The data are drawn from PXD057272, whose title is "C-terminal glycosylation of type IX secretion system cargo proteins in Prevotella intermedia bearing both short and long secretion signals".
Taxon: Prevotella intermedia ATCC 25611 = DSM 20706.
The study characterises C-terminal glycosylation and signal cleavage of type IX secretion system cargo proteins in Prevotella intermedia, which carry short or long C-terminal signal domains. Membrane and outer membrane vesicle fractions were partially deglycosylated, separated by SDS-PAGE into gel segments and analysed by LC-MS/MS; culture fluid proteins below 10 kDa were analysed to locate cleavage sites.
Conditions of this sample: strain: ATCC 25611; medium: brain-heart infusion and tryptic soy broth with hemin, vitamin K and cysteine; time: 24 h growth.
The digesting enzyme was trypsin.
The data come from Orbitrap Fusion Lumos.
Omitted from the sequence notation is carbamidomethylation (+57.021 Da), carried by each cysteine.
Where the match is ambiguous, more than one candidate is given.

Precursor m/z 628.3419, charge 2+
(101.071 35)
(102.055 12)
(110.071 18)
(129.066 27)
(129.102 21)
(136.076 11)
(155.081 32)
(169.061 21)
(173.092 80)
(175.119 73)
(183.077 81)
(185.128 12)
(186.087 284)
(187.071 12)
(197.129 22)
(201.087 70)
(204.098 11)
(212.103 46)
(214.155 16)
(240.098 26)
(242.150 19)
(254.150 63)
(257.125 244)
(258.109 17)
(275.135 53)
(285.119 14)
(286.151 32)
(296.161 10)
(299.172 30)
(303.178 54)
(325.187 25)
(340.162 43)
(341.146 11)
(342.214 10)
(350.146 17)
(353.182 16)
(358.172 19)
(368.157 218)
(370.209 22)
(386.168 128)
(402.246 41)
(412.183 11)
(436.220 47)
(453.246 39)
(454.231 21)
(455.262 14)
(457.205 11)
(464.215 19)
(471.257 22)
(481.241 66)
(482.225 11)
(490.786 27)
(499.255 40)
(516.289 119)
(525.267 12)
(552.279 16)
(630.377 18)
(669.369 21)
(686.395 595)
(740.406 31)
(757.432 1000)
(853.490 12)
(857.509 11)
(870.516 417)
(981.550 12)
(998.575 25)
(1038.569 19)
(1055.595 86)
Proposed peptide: EAGQIAGLNVQR, probability 99%
Modifications: none
Theoretical neutral mass: 1254.6680 Da
Precursor error: +1.0 ppm
Intensity explained: 85%
Bond coverage: 9 of 11
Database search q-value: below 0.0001
Residues the ladder does not order: E1-A2, G7-L8
Peak assignments: [(101.07, "immonium Q"), (102.06, "a1"), (129.07, "internal AG"), (173.09, "a2"), (175.12, "y1"), (183.08, "b2-H2O"), (185.13, "internal IA"), (186.09, "internal GQ"), (201.09, "b2"), (214.16, "internal QI-CO"), (240.10, "b3-H2O"), (242.15, "internal QI"), (257.13, "internal AGQ"), (258.11, "b3"), (286.15, "y2-NH3"), (299.17, "internal GQI"), (303.18, "y2"), (358.17, "a4"), (368.16, "b4-H2O"), (370.21, "internal AGQI"), (386.17, "b4"), (402.25, "y3"), (455.26, "internal LNVQ"), (471.26, "a5"), (481.24, "b5-H2O"), (482.23, "b5-NH3"), (499.26, "b5"), (516.29, "y4"), (552.28, "b6-H2O"), (669.37, "y6-NH3"), (686.40, "y6"), (757.43, "y7"), (853.49, "y8-NH3"), (870.52, "y8"), (981.55, "y9-NH3"), (998.58, "y9"), (1038.57, "y10-NH3"), (1055.60, "y10")]